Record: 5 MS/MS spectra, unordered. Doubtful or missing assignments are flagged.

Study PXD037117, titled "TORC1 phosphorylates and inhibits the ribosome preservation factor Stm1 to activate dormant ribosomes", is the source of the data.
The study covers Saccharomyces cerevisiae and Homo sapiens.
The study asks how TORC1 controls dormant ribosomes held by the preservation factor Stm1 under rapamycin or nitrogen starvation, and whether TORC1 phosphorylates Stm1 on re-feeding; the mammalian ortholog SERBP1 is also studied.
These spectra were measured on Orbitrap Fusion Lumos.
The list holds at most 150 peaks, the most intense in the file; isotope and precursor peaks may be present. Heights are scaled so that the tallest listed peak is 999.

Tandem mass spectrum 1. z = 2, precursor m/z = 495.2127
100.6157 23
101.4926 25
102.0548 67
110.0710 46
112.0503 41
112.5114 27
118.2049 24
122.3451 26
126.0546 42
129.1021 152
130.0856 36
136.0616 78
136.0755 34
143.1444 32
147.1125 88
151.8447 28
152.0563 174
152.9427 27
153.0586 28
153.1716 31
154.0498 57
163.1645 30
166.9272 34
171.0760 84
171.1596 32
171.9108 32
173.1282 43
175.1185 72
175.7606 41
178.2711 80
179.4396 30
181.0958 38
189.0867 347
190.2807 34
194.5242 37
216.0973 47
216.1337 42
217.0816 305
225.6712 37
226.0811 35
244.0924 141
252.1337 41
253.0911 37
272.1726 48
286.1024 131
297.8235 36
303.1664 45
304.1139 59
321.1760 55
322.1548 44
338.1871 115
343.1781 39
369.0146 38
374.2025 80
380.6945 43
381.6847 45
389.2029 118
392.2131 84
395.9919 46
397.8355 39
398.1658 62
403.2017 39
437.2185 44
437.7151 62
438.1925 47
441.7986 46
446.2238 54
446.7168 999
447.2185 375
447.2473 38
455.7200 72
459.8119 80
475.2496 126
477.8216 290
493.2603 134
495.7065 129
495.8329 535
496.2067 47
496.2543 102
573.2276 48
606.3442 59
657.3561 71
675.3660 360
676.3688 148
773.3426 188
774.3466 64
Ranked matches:
- SES(ph)LTASSK: 70%
- SESLT(ph)ASSK: 15%
- SESLTASS(ph)K: 10%
The doubt is over which residue is modified.
Assignments (first sequence): 675.3660 [y7-H3PO4+] | 189.0867 [a2+] | 217.0816 [b2+] | 773.3426 [y7+] | 129.1021 [y1-H2O+] | 676.3688 [y7-H3PO4+ 13C] | 493.2603 [y5+] | 286.1024 [b3-H3PO4+] | 475.2496 [y5-H2O+] | 338.1871 [y7-H3PO4++] | 147.1125 [y1+] | 392.2131 [y4+] | 374.2025 [y4-H2O+] | 102.0548 [immonium E] | 774.3466 [y7+ 13C] | 606.3442 [y6+] | 321.1760 [y3+] | 446.2238 [parent-H3PO4++] | 303.1664 [y3-H2O+] | 216.1337 [y2-H2O+] | 130.0856 [y1-NH3+]

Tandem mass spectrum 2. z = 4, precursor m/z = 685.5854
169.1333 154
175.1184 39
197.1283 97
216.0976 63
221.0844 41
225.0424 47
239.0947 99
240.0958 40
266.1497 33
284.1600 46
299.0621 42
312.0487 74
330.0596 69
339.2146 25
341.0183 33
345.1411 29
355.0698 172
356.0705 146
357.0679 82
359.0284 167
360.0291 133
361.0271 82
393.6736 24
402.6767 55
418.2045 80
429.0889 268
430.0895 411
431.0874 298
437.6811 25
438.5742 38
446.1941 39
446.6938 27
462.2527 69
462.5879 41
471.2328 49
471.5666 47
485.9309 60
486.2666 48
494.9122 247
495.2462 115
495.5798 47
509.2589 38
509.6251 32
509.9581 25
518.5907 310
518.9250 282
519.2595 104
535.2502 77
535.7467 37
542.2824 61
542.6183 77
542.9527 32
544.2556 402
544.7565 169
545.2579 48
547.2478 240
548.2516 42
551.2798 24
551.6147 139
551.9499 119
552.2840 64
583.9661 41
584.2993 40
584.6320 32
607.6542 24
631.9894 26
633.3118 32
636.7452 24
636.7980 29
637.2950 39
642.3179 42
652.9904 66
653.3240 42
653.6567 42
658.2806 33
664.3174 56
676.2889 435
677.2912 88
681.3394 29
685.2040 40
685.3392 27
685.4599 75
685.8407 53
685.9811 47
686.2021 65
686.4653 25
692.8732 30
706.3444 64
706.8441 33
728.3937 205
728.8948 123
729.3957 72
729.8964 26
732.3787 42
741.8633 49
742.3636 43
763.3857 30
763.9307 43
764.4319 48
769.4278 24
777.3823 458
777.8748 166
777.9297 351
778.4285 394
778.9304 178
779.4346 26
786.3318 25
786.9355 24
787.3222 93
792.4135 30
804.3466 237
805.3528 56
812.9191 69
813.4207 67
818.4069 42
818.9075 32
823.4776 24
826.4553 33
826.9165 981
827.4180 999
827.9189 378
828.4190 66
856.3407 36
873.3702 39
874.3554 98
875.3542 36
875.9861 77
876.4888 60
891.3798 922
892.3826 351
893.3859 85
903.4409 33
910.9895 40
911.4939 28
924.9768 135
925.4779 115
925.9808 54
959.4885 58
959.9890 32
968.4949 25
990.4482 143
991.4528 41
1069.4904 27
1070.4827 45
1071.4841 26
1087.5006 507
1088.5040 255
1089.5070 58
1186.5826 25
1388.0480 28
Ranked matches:
- RLS(ph)NLKEPQHQAAVPVSQEENER: 99%
Assignments: 827.4180 [b14++ 13C] | 826.9165 [b14++] | 891.3798 [y7+] | 1087.5006 [y9+] | 777.3823 [b13++] | 676.2889 [y5+] | 544.2556 [y9++] | 778.4285 [b14-H3PO4++ 13C] | 827.9189 [b14++ 13C2] | 777.9297 [b14-H3PO4++] | 892.3826 [y7+ 13C] | 518.5907 [b13+++] | 518.9250 [b13+++ 13C] | 1088.5040 [y9+ 13C] | 494.9122 [b12+++] | 547.2478 [y4+] | 804.3466 [y6+] | 728.3937 [b13-H3PO4++] | 778.9304 [b14-H3PO4++ 13C2] | 544.7565 [y9++ 13C] | 777.8748 [b13++ 13C] | 169.1333 [int VP-CO] | 990.4482 [y8+] | 551.6147 [b14+++] | 924.9768 [b16++] | 728.8948 [b13-H3PO4++ 13C] | 551.9499 [b14+++ 13C] | 925.4779 [b16++ 13C] | 495.2462 [b12+++ 13C] | 519.2595 [b13+++ 13C2] | 874.3554 [y7-NH3+] | 197.1283 [int VP] | 787.3222 [y6-NH3+] | 677.2912 [y5+ 13C] | 893.3859 [y7+ 13C2] | 418.2045 [y3+] | 535.2502 [y9-H2O++] | 875.9861 [b16-H3PO4++] | 729.3957 [b13-H3PO4++ 13C2] | 828.4190 [b14++ 13C3] | 706.3444 [b11++] | 552.2840 [b14+++ 13C2] | 216.0976 [int SQ] | 876.4888 [b16-H3PO4++ 13C] | 1089.5070 [y9+ 13C2] | 959.4885 [b17-H2O++] | 805.3528 [y6+ 13C] | 664.3174 [b5+] | 402.6767 [y6++] | 925.9808 [b16++ 13C2] | 471.2328 [b11+++] | 741.8633 [b12++] | 545.2579 [y9++ 13C2] | 471.5666 [b11+++ 13C] | 495.5798 [b12+++ 13C2] | 284.1600 [int PVS] | 1070.4827 [y9-NH3+] | 742.3636 [b12++ 13C] | 818.4069 [b14-NH3++] | 548.2516 [y4+ 13C] | 642.3179 [b10++] | 991.4528 [y8+ 13C] | 583.9661 [b15+++] | 584.2993 [b15+++ 13C] | 175.1184 [y1+] | 873.3702 [y7-H2O+] | 446.1941 [y7++] | 535.7467 [y9-H2O++ 13C] | 875.3542 [y7-NH3+ 13C] | 266.1497 [int PVS-H2O] | 706.8441 [b11++ 13C] | 826.4553 [b15-H3PO4++] | 903.4409 [b7-H2O+] | 658.2806 [y5-H2O+] | 633.3118 [b10-H2O++] | 959.9890 [b17-H2O++ 13C] | 584.6320 [b15+++ 13C2] | 818.9075 [b14-NH3++ 13C] | 792.4135 [b6+] | 692.8732 [b12-H3PO4++] | 345.1411 [int SQE] | 446.6938 [y7++ 13C] | 1069.4904 [y9-H2O+] | 1071.4841 [y9-NH3+ 13C] | 729.8964 [b13-H3PO4++ 13C3] | 779.4346 [b14-H3PO4++ 13C3] | 437.6811 [y7-NH3++] | 786.3318 [y6-H2O+] | 339.2146 [b3-H3PO4+] | 968.4949 [b17++] | 393.6736 [y6-H2O++] | 823.4776 [b7-H3PO4+]

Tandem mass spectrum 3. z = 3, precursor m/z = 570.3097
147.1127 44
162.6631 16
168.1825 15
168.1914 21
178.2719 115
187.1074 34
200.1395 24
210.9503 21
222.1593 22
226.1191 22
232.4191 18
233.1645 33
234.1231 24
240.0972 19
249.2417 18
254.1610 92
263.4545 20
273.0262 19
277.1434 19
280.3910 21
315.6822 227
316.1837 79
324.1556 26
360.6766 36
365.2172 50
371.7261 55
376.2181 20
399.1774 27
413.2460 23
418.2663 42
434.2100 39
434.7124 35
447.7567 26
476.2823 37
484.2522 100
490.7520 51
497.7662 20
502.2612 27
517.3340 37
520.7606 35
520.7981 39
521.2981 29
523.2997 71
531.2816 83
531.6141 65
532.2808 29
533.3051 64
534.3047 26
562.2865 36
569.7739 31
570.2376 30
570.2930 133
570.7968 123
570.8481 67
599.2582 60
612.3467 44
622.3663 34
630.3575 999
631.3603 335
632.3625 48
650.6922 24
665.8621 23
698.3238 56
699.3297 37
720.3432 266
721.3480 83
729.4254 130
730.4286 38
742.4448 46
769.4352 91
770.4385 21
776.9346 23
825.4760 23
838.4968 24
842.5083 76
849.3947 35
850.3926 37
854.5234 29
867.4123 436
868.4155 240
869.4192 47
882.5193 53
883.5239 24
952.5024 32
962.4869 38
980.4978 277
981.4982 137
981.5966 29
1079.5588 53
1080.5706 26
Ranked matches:
- RPTS(ph)VVFIVPGSNKK: 65%
- RPT(ph)SVVFIVPGSNKK: 35%
The doubt is over which residue is modified.
Assignments (first sequence): 630.3575 [y6+] | 867.4123 [b7+] | 631.3603 [y6+ 13C] | 980.4978 [b8+] | 720.3432 [b6+] | 868.4155 [b7+ 13C] | 315.6822 [y6++] | 981.4982 [b8+ 13C] | 729.4254 [y7+] | 484.2522 [int PGSNK] | 254.1610 [b2+] | 769.4352 [b7-H3PO4+] | 531.2816 [b9-H2O++] | 721.3480 [b6+ 13C] | 316.1837 [y6++ 13C] | 842.5083 [y8+] | 523.2997 [b5-H3PO4+] | 533.3051 [y5+] | 1079.5588 [b9+] | 882.5193 [b8-H3PO4+] | 490.7520 [b8++] | 365.2172 [y7++] | 632.3625 [y6+ 13C2] | 869.4192 [b7+ 13C2] | 612.3467 [y6-H2O+] | 147.1127 [y1+] | 434.2100 [b7++] | 730.4286 [y7+ 13C] | 962.4869 [b8-H2O+] | 850.3926 [b7-NH3+] | 476.2823 [y4+] | 360.6766 [b6++] | 434.7124 [b7++ 13C] | 849.3947 [b7-H2O+] | 622.3663 [b6-H3PO4+] | 952.5024 [a8+] | 981.5966 [b9-H3PO4+] | 1080.5706 [b9+ 13C] | 534.3047 [y5+ 13C] | 883.5239 [b8-H3PO4+ 13C] | 825.4760 [y8-NH3+] | 413.2460 [y8-NH3++] | 770.4385 [b7-H3PO4+ 13C]

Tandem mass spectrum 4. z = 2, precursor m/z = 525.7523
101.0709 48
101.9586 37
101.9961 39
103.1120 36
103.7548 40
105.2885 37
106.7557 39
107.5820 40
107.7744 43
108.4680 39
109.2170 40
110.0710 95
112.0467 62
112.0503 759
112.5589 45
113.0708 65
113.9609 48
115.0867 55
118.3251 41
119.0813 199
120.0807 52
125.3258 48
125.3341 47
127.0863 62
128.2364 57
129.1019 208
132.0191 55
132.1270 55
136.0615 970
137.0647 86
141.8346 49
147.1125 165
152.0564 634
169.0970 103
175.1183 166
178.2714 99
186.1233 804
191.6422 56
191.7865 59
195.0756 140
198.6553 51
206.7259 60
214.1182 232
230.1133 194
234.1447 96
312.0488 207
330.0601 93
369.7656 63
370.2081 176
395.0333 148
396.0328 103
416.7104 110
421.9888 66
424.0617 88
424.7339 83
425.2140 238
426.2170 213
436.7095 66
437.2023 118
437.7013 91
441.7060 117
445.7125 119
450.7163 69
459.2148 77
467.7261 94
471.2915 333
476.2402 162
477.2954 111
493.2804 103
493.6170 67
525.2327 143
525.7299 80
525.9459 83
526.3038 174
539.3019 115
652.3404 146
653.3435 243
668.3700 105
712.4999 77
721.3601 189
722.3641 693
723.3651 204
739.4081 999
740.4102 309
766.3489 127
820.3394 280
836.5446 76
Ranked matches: no reliable match

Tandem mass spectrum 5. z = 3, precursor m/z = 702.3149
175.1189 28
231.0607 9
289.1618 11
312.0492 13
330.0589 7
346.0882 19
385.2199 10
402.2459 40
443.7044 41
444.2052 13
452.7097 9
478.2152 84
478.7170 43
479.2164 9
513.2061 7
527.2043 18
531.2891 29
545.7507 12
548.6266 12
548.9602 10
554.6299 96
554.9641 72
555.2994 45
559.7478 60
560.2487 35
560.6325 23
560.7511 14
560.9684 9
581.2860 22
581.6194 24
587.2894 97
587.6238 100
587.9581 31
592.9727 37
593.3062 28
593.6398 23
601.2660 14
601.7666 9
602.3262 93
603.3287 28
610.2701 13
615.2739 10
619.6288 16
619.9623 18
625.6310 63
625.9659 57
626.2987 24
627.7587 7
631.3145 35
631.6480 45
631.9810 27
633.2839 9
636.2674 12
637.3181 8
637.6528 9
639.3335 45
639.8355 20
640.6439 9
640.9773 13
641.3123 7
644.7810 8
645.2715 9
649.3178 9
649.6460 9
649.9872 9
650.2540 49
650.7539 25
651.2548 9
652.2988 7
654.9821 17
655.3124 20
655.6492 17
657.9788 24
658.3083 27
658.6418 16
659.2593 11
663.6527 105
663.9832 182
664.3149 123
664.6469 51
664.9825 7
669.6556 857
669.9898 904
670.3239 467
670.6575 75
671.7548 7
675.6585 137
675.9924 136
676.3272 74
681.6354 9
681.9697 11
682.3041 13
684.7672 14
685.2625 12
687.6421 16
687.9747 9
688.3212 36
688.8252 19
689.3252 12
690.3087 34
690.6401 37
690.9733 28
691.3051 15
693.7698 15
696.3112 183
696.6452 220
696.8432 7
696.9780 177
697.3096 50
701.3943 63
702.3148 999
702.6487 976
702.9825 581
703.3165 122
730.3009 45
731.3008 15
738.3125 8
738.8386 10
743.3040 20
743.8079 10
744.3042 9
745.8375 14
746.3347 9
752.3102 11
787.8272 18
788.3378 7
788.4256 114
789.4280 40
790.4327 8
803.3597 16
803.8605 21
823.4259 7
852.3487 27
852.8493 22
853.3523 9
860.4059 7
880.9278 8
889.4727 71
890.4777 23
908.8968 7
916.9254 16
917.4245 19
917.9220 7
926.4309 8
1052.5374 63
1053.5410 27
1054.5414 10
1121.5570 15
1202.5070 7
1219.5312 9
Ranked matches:
- DDDIRDRS(ph)YTSVAELNR: 99%
Assignments: 702.3148 [parent+++] | 702.6487 [parent+++ 13C] | 669.9898 [parent-H3PO4+++ 13C] | 669.6556 [parent-H3PO4+++] | 702.9825 [parent+++ 13C2] | 670.3239 [parent-H3PO4+++ 13C2] | 696.6452 [parent-H2O+++ 13C] | 696.3112 [parent-H2O+++] | 696.9780 [parent-H2O+++ 13C2] | 703.3165 [parent+++ 13C3] | 788.4256 [y7+] | 587.6238 [y14+++ 13C] | 587.2894 [y14+++] | 602.3262 [y5+] | 478.2152 [b8-H3PO4++] | 670.6575 [parent-H3PO4+++ 13C3] | 889.4727 [y8+] | 625.6310 [y15+++] | 1052.5374 [y9+] | 559.7478 [b9-H3PO4++] | 625.9659 [y15+++ 13C] | 697.3096 [parent-H2O+++ 13C3] | 650.2540 [b10-H2O++] | 639.3335 [y11-H3PO4++] | 730.3009 [b6+] | 478.7170 [b8-H3PO4++ 13C] | 443.7044 [b7++] | 402.2459 [y3+] | 789.4280 [y7+ 13C] | 688.3212 [y11++] | 560.2487 [b9-H3PO4++ 13C] | 587.9581 [y14+++ 13C2] | 531.2891 [y4+] | 175.1189 [y1+] | 603.3287 [y5+ 13C] | 852.3487 [b14++] | 1053.5410 [y9+ 13C] | 650.7539 [b10-H2O++ 13C] | 626.2987 [y15+++ 13C2] | 890.4777 [y8+ 13C] | 852.8493 [b14++ 13C] | 803.8605 [b14-H3PO4++ 13C] | 743.3040 [b12-H2O++] | 639.8355 [y11-H3PO4++ 13C] | 688.8252 [y11++ 13C] | 917.4245 [b16-H3PO4++ 13C] | 346.0882 [b3+] | 787.8272 [b13++] | 527.2043 [b8++] | 916.9254 [b16-H3PO4++] | 803.3597 [b14-H3PO4++] | 1121.5570 [y10-H3PO4+] | 693.7698 [b11-H2O++] | 731.3008 [b6+ 13C] | 745.8375 [y12++] | 560.7511 [b9-H3PO4++ 13C2] | 601.2660 [y10-H2O++] | 610.2701 [y10++] | 444.2052 [b7++ 13C] | 689.3252 [y11++ 13C2] | 752.3102 [b12++] | 659.2593 [b10++] | 289.1618 [y2+] | 615.2739 [b5+] | 1054.5414 [y9+ 13C2] | 743.8079 [b12-H2O++ 13C] | 385.2199 [y3-NH3+] | 738.8386 [b13-H3PO4++] | 231.0607 [b2+] | 746.3347 [y12++ 13C] | 744.3042 [b12-H2O++ 13C2] | 479.2164 [b8-H3PO4++ 13C2] | 1219.5312 [y10+] | 853.3523 [b14++ 13C2] | 651.2548 [b10-H2O++ 13C2] | 601.7666 [y10-H2O++ 13C] | 790.4327 [y7+ 13C2] | 1202.5070 [y10-NH3+] | 788.3378 [b13++ 13C] | 696.8432 [y12-H3PO4++] | 917.9220 [b16-H3PO4++ 13C2] | 908.8968 [b15++]